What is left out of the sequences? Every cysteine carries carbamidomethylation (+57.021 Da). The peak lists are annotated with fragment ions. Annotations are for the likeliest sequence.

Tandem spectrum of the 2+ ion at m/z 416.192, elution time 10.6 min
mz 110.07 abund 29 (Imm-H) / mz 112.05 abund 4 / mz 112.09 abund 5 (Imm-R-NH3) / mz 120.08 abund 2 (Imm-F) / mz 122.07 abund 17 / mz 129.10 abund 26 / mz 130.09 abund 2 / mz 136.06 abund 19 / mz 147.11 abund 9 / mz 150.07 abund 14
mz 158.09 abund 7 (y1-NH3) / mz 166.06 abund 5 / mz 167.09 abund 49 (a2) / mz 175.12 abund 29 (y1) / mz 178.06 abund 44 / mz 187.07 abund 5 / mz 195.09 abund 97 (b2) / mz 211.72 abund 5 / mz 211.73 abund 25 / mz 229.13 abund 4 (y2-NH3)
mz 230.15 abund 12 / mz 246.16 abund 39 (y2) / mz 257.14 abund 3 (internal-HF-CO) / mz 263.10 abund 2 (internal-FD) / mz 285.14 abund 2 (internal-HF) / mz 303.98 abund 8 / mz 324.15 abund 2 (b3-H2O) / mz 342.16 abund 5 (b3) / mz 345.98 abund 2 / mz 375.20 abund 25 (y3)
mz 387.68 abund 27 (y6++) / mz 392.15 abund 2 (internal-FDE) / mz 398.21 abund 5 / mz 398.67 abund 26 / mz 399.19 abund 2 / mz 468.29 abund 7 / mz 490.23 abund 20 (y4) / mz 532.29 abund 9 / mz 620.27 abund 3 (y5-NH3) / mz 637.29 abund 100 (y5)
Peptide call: GHFDEAR (99%)
Modifications: none
Elemental formula: C35H50N12O12
Calculated mass: 830.3671 Da
Intensity explained: 65%
Bonds covered: 6 of 6
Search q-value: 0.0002
From protein: Tetratricopeptide repeat protein 7B (Ttc7b, E9Q6P5)
Measured neutral mass: 830.369 Da

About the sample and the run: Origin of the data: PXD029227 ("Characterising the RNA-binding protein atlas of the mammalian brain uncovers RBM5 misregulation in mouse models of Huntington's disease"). The material is from Mus musculus. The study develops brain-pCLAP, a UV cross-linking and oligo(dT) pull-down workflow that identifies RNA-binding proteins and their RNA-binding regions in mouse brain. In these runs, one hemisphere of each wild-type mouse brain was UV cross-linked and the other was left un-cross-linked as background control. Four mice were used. Recorded for this sample: material: brain hemisphere dissociated cells; genotype: wild type (R6/2 littermate); treatment: UV cross-linked (254 nm); extract: oligo(dT) pull-down of RNA-bound peptides; method: Q Exactive HF, C18 nanoLC, DDA. Enzymatic digestion was performed using trypsin. Fragmentation mode: HCD.